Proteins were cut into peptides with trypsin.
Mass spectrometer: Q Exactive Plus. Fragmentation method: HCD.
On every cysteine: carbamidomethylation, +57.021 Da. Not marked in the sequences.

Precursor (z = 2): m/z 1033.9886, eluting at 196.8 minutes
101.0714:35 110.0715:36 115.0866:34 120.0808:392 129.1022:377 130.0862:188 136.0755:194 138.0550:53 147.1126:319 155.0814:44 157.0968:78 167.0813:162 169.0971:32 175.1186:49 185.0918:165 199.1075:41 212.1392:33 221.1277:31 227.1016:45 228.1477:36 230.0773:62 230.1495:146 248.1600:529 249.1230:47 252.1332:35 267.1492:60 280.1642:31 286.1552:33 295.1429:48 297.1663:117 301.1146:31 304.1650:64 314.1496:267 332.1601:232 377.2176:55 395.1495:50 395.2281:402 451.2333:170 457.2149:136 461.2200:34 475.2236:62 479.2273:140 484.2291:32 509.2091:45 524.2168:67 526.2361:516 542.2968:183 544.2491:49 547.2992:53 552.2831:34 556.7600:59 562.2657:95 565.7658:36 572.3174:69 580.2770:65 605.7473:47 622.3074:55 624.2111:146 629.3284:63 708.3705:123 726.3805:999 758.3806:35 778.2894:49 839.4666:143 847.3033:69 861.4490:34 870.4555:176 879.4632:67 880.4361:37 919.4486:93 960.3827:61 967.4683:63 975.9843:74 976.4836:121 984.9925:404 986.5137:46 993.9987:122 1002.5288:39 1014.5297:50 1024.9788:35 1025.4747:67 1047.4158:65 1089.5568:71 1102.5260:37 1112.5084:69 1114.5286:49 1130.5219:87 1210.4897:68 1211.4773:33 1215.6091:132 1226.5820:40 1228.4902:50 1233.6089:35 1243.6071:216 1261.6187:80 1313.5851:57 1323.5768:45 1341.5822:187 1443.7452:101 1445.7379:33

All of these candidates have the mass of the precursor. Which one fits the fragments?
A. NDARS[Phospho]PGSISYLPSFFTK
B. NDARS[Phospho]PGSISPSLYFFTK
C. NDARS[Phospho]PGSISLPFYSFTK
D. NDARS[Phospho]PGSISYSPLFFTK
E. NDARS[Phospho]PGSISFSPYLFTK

Option A. Tally of matched b and y ions: 18 for A, 13 for B, 12 for C, 15 for D and 12 for E.

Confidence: very high, 99%
Peak identities:
147.1126: y1
248.1600: y2
395.2281: y3
542.2968: y4
629.3284: y5
726.3805: y6
839.4666: y7
1002.5288: y8
1089.5568: y9
1443.7452: y13
919.4486: y16++
230.0773: b2
301.1146: b3
457.2149: b4
624.2111: b5
778.2894: b7
1228.4902: b11
1341.5822: b12
129.1022: y1-H2O
130.0862: y1-NH3
230.1495: y2-H2O
377.2176: y3-H2O
708.3705: y6-H2O
870.4555: y16-H3PO4++
526.2361: b5-H3PO4
847.3033: b8-H2O
1047.4158: b10-H2O
484.2291: b10-H3PO4++
524.2168: b10-H2O++
1130.5219: b11-H3PO4
1210.4897: b11-H2O
1211.4773: b11-NH3
565.7658: b11-H3PO4++
605.7473: b11-H2O++
1243.6071: b12-H3PO4
1323.5768: b12-H2O
622.3074: b12-H3PO4++
1313.5851: a12
984.9925: p-H3PO4++
1024.9788: p-H2O++
1025.4747: p-NH3++
155.0814: internal-PG
157.0968: internal-PS-CO
167.0813: internal-PS-H2O
185.0918: internal-PS
221.1277: internal-FT-CO
249.1230: internal-FT
267.1492: internal-FF-CO
295.1429: internal-FF
314.1496: internal-PSF-H2O
332.1601: internal-PSF
479.2273: internal-PSFF
580.2770: internal-PSFFT
120.0808: immonium F
136.0755: immonium Y